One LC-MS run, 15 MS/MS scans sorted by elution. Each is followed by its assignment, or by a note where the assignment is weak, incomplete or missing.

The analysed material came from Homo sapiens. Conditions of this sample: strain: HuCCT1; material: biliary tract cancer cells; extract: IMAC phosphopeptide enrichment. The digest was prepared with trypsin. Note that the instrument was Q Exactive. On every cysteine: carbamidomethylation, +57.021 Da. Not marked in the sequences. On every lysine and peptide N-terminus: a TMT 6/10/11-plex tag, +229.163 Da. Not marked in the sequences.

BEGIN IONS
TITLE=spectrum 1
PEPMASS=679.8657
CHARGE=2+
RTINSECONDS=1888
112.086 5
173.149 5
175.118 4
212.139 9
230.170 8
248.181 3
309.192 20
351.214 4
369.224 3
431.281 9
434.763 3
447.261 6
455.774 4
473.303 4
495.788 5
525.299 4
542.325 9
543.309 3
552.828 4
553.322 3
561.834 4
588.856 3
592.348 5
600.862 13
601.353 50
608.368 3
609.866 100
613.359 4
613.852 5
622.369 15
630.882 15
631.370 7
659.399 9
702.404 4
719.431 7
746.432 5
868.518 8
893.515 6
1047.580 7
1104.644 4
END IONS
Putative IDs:
  S(ph)SRPPRPPR | 55%
  SS(ph)RPPRPPR | 45%
The fragments leave the site open.
Measured neutral mass: 1357.717 Da
Peaks accounted for (best match):
175.118	y1 +R
369.224	y3 +PP
622.369	y5 +PR
719.431	y6 +P
351.214	y3-H2O
702.404	y6-NH3
542.325	b3-H3PO4
630.882	parent-H3PO4^2
112.086	R-NH3 immonium
230.170	whole tag

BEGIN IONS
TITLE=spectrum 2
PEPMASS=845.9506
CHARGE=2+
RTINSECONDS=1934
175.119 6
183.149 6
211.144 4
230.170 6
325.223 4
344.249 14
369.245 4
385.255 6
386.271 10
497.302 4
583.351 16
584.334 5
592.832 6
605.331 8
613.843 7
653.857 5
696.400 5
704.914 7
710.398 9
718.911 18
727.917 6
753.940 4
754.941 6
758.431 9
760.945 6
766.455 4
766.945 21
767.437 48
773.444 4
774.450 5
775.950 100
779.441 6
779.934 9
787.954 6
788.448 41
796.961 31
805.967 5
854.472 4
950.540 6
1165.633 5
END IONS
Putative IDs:
  RQSPS(ph)PSTRPIR | 45%
  RQSPSPS(ph)TRPIR | 30%
  RQSPSPST(ph)RPIR | 15%
The fragments leave the site open.
Measured neutral mass: 1689.887 Da
Peaks accounted for (best match):
175.119	y1 +R
385.255	y3 +PI
386.271	b1 +R
497.302	b2-NH3
583.351	b3-H2O
584.334	b3-NH3
767.437	b5-H3PO4
796.961	parent-H3PO4^2
230.170	whole tag

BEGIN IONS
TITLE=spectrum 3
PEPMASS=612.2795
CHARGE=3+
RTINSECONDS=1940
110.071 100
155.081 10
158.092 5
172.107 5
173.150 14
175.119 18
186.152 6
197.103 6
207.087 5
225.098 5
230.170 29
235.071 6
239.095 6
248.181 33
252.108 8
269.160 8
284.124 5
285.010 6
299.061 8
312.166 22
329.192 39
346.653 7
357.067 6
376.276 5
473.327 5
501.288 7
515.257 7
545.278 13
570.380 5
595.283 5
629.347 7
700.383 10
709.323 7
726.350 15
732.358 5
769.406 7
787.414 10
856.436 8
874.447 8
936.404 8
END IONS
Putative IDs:
  S(ph)TTQASSHNPGEPGR | 45%
  ST(ph)TQASSHNPGEPGR | 25%
  STT(ph)QASSHNPGEPGR | 15%
  STTQAS(ph)SHNPGEPGR | 10%
The fragments leave the site open.
Measured neutral mass: 1833.817 Da
Peaks accounted for (best match):
175.119	y1 +R
329.192	y3 +PG
515.257	y5 +GE
726.350	y7 +NP
158.092	y1-NH3
312.166	y3-NH3
595.283	y6-NH3
501.288	b3-H3PO4
629.347	b4-H3PO4
709.323	b4-H2O
700.383	b5-H3PO4
787.414	b6-H3PO4
874.447	b7-H3PO4
155.081	internal PG
197.103	internal SH-CO
207.087	internal SH-H2O
225.098	internal SH
252.108	internal HN
284.124	internal PGE
110.071	H immonium
230.170	whole tag

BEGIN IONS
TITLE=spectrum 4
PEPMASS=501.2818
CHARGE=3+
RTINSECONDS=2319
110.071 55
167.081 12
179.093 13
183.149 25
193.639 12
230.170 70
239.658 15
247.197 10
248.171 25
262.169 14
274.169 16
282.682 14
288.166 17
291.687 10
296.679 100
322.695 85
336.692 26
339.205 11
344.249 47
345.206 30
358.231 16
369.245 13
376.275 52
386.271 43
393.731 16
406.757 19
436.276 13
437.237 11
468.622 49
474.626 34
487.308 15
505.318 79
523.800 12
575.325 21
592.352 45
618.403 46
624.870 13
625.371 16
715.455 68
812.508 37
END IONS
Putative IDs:
  RHS(ph)PPIEK | 99%
Theoretical neutral mass: 1500.8220 Da
Measured neutral mass: 1500.824 Da
Stretches of unproven order: none
Peaks accounted for:
376.275	y1 +K
505.318	y2 +E
618.403	y3 +I
715.455	y4 +P
358.231	y4^2
812.508	y5 +P
406.757	y5^2
386.271	b1 +R
193.639	b1^2
262.169	b2^2 +H
487.308	y2-H2O
592.352	b3-H3PO4
296.679	b3-H3PO4^2
345.206	b4-H3PO4^2
393.731	b5-H3PO4^2
468.622	parent-H3PO4^3
437.237	internal PPIE
110.071	H immonium
230.170	whole tag

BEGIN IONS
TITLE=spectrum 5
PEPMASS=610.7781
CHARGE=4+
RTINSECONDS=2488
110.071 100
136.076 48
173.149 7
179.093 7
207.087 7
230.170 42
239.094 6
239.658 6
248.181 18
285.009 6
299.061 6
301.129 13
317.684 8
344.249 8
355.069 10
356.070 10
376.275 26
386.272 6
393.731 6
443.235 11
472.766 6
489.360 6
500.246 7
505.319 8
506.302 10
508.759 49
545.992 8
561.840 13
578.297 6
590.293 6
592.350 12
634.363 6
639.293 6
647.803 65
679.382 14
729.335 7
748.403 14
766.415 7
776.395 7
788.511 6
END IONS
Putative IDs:
  RHQYSDYDYHS(ph)SSEK | 90%
Theoretical neutral mass: 2439.0898 Da
Measured neutral mass: 2439.083 Da
Stretches of unproven order: H2-D6, H10-S11
Peaks accounted for:
376.275	y1 +K
505.319	y2 +E
592.350	y3 +S
679.382	y4 +S
386.272	b1 +R
508.759	b6^2
590.293	b7^2 +Y
647.803	b8^2 +D
729.335	b9^2 +Y
748.403	y5-H3PO4
443.235	y6-H3PO4^2
506.302	b2-NH3
634.363	b3-NH3
317.684	b3-NH3^2
500.246	b6-NH3^2
639.293	b8-NH3^2
301.129	internal YH
110.071	H immonium
136.076	Y immonium
230.170	whole tag

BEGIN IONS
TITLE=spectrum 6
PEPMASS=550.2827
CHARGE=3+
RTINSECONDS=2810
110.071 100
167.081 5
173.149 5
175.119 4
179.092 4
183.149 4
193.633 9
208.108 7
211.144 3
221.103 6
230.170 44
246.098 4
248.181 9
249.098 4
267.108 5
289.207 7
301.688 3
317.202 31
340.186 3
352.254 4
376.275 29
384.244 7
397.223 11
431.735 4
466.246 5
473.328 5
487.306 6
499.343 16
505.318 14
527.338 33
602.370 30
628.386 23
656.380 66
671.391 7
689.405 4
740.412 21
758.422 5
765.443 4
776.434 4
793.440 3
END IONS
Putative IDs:
  SPLEHS(ph)SPEK | 80%
  SPLEHSS(ph)PEK | 20%
The fragments leave the site open.
Measured neutral mass: 1647.826 Da
Peaks accounted for (best match):
376.275	y1 +K
505.318	y2 +E
602.370	y3 +P
301.688	y3^2
689.405	y4 +S
317.202	b1 +S
527.338	b3 +PL
656.380	b4 +E
793.440	b5 +H
397.223	b5^2
487.306	y2-H2O
671.391	y4-H2O
758.422	y5-H3PO4
431.735	b6-H3PO4^2
289.207	a1
499.343	a3
628.386	a4
765.443	a5
183.149	internal PL-CO
211.144	internal PL
249.098	internal EH-H2O
267.108	internal EH
340.186	internal PLE
110.071	H immonium
230.170	whole tag

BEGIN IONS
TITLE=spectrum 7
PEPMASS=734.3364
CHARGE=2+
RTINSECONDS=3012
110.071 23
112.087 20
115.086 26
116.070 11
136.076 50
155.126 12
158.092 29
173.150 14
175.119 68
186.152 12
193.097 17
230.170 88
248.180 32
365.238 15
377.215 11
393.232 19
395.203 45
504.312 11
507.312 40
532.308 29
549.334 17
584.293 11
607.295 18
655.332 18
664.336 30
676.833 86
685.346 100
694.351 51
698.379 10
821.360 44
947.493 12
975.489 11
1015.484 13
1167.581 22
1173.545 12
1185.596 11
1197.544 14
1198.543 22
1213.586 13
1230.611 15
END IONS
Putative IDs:
  YRPS(ph)MEGYR | 99%
Theoretical neutral mass: 1466.6580 Da
Measured neutral mass: 1466.658 Da
Stretches of unproven order: P3-E6, G7-Y8
Peaks accounted for:
175.119	y1 +R
395.203	y3 +GY
393.232	b1 +Y
549.334	b2 +R
158.092	y1-NH3
821.360	y7-H3PO4
532.308	b2-NH3
975.489	b6-H3PO4
365.238	a1
685.346	parent-H3PO4^2
112.087	R-NH3 immonium
136.076	Y immonium
230.170	whole tag

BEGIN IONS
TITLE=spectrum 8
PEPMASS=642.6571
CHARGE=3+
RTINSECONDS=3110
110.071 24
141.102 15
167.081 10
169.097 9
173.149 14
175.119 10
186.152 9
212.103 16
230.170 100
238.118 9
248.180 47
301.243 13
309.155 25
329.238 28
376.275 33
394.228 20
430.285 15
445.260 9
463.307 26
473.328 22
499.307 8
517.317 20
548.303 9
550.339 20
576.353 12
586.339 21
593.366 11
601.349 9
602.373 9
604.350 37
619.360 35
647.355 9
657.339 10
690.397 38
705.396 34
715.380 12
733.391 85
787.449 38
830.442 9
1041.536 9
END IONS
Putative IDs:
  VTSSEPPNPAS(ph)SSK | 95%
  VTSSEPPNPASS(ph)SK | 5%
The fragments leave the site open.
Theoretical neutral mass: 1924.9549 Da
Measured neutral mass: 1924.949 Da
Stretches of unproven order: P7-N8, P9-S11
Peaks accounted for (best match):
376.275	y1 +K
463.307	y2 +S
550.339	y3 +S
329.238	b1 +V
430.285	b2 +T
517.317	b3 +S
604.350	b4 +S
733.391	b5 +E
830.442	b6 +P
1041.536	b8 +PN
619.360	y4-H3PO4
690.397	y5-H3PO4
787.449	y6-H3PO4
394.228	y6-H3PO4^2
548.303	y9-H3PO4^2
499.307	b3-H2O
586.339	b4-H2O
715.380	b5-H2O
301.243	a1
576.353	a4
705.396	a5
141.102	internal PA-CO
169.097	internal PA
212.103	internal PN
309.155	internal PPN
230.170	whole tag

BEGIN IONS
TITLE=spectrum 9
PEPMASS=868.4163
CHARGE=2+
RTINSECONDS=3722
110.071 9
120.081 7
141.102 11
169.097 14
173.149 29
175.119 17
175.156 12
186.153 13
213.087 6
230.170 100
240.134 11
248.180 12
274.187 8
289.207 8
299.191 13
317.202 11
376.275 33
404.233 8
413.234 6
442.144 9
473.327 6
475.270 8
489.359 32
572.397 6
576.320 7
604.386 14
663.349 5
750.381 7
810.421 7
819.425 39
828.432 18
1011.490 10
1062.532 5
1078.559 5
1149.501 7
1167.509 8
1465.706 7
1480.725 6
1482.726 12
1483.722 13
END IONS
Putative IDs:
  S(ph)NFSNSADDIK | 90%
  SNFS(ph)NSADDIK | 5%
The fragments leave the site open.
Theoretical neutral mass: 1734.8231 Da
Measured neutral mass: 1734.818 Da
Stretches of unproven order: S1-F3, S4-D8
Peaks accounted for (best match):
376.275	y1 +K
489.359	y2 +I
604.386	y3 +D
1078.559	y8
413.234	b2-H3PO4
1149.501	b9-H3PO4
819.425	parent-H3PO4^2
120.081	F immonium
230.170	whole tag

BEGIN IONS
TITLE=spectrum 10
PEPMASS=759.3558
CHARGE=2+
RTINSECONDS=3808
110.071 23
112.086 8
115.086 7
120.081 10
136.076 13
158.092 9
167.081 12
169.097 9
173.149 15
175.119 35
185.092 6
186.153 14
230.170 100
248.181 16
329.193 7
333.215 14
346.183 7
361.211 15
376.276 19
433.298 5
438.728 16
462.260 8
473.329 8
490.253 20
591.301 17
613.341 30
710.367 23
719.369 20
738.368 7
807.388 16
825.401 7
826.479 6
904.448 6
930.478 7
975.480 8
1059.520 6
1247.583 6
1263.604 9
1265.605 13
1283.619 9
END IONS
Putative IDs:
  METFS(ph)PAVGNR | 99%
Theoretical neutral mass: 1516.6948 Da
Measured neutral mass: 1516.697 Da
Stretches of unproven order: P6-V8, G9-N10
Peaks accounted for:
175.119	y1 +R
346.183	y3 +GN
613.341	y6 +PAV
361.211	b1 +M
490.253	b2 +E
591.301	b3 +T
738.368	b4 +F
158.092	y1-NH3
930.478	y9-H3PO4
1059.520	y10-H3PO4
807.388	b5-H3PO4
904.448	b6-H3PO4
975.480	b7-H3PO4
333.215	a1
462.260	a2
710.367	parent-H3PO4^2
169.097	internal PA
112.086	R-NH3 immonium
120.081	F immonium
230.170	whole tag

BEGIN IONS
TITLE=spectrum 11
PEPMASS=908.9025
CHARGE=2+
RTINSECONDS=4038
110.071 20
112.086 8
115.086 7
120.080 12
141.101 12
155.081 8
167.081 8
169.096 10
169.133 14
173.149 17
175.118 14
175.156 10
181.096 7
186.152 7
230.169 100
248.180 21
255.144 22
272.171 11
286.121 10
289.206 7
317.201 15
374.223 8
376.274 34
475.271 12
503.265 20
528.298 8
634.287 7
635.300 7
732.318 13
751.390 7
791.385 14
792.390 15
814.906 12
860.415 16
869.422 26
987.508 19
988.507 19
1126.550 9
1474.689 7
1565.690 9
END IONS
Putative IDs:
  SGECS(ph)PVPMGSFPR | 99%
Theoretical neutral mass: 1815.7888 Da
Measured neutral mass: 1815.790 Da
Stretches of unproven order: C4-S5, P6-V7, P8-F12
Peaks accounted for:
175.118	y1 +R
272.171	y2 +P
791.385	y7
987.508	y9 +PV
317.201	b1 +S
374.223	b2 +G
503.265	b3 +E
255.144	y2-NH3
732.318	b5-H3PO4
289.206	a1
475.271	a3
286.121	internal PMG
112.086	R-NH3 immonium
120.080	F immonium
230.169	whole tag
988.507	y9 M+1

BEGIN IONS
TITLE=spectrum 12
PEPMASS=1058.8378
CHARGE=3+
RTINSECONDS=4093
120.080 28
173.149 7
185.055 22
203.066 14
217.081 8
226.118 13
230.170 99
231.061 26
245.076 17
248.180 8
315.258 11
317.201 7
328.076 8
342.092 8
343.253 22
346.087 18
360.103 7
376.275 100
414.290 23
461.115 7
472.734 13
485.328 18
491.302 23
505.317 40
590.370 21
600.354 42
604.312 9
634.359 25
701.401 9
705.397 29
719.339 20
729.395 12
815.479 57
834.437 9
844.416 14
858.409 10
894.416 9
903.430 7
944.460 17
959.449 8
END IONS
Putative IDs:
  SSAEDRS(ph)PENTGSSVAVDNFPQVDK | 85%
Theoretical neutral mass: 3173.4920 Da
Measured neutral mass: 3173.492 Da
Stretches of unproven order: S2-E4, R6-F20, P21-Q22
Peaks accounted for:
376.275	y1 +K
491.302	y2 +D
590.370	y3 +V
815.479	y5 +PQ
317.201	b1 +S
604.312	b4 +SAE
719.339	b5 +D
701.401	y4-NH3
858.409	b6-NH3
944.460	b7-H3PO4
472.734	b7-H3PO4^2
120.080	F immonium
230.170	whole tag

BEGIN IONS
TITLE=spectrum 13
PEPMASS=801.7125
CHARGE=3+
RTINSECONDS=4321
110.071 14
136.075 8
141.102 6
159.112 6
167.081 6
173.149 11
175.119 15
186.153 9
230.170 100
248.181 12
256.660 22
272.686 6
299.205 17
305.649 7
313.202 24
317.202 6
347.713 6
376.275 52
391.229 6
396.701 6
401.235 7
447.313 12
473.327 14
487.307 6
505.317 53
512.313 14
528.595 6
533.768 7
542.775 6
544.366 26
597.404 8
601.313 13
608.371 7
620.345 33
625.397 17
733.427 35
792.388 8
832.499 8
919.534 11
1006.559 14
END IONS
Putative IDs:
  RGS(ph)IS(ph)SM(ox)SSVSSVLDEK | 90%
Theoretical neutral mass: 2402.1207 Da
Measured neutral mass: 2402.116 Da
Stretches of unproven order: R1-S3, I4-V10
Peaks accounted for:
376.275	y1 +K
505.317	y2 +E
620.345	y3 +D
733.427	y4 +L
832.499	y5 +V
919.534	y6 +S
1006.559	y7 +S
305.649	b3^2 +RGS(ph)
487.307	y2-H2O
512.313	b3-H3PO4
256.660	b3-H3PO4^2
625.397	b4-H3PO4
313.202	b4-H3PO4^2
792.388	b5-H3PO4
396.701	b5-H3PO4^2
230.170	whole tag

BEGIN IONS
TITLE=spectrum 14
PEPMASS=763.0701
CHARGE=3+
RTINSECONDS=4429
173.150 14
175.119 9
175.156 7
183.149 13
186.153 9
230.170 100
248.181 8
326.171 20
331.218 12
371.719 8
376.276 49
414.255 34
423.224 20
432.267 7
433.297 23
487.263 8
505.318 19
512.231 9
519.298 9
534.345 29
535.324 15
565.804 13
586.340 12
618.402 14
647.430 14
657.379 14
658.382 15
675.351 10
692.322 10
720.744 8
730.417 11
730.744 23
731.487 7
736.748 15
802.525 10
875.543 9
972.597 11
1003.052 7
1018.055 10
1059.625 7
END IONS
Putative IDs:
  TTSS(ph)SLRADQEALLEK | 50%
  TTSSS(ph)LRADQEALLEK | 40%
The fragments leave the site open.
Measured neutral mass: 2286.188 Da
Peaks accounted for (best match):
376.276	y1 +K
505.318	y2 +E
618.402	y3 +L
731.487	y4 +L
802.525	y5 +A
1059.625	y7 +QE
331.218	b1 +T
432.267	b2 +T
519.298	b3 +S
414.255	b2-H2O
675.351	b5-H3PO4
565.804	b9-H3PO4^2
730.417	parent-H3PO4^3
230.170	whole tag

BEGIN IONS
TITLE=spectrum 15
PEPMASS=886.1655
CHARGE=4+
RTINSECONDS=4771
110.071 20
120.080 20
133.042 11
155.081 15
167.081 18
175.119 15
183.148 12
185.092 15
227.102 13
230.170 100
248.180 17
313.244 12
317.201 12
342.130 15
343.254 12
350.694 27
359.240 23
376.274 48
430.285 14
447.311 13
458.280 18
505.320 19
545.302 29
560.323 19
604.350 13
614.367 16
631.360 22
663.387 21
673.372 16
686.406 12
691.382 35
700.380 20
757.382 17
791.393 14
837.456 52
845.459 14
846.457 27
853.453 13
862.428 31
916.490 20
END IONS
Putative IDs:
  LSSSSPGATVS(ph)PSS(ph)SDAEYDKLPDADLAR | 20%
  LSSSSPGATVS(ph)PS(ph)SSDAEYDKLPDADLAR | 15%
  LSSSSPGATVS(ph)PSSS(ph)DAEYDKLPDADLAR | 15%
  LSSSSPGAT(ph)VS(ph)PSSSDAEYDKLPDADLAR | 10%
The fragments leave the site open.
Measured neutral mass: 3540.633 Da
Peaks accounted for (best match):
175.119	y1 +R
359.240	y3 +LA
545.302	y5 +AD
757.382	y7 +PD
614.367	y9^2 +KL
853.453	y13^2
343.254	b1 +L
430.285	b2 +S
604.350	b4 +SS
691.382	b5 +S
845.459	b7 +PG
916.490	b8 +A
673.372	b5-H2O
663.387	a5
230.170	whole tag